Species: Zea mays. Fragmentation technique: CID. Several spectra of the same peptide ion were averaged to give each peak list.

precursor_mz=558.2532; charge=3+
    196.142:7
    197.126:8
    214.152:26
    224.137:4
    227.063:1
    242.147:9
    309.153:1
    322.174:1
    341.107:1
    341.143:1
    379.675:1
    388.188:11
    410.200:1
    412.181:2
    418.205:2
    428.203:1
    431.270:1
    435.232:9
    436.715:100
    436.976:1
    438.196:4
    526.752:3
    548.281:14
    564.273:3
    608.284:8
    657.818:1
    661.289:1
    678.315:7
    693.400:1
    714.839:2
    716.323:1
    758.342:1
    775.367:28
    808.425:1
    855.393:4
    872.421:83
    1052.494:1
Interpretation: EDGGVYDEDYVQKR (high)
Monoisotopic mass: 1671.7376 Da
Share of listed intensity explained: 6%
Protein: Polyamine oxidase 1 (MPAO1, O64411)
Protein's organism: Zea mays
Assignments:
608.284: y9++
526.752: y8++
714.839: y12++
341.107: b4-H2O
1052.494: y8
693.400: y5
227.063: b2-H2O
808.425: y6
657.818: y10++
431.270: y3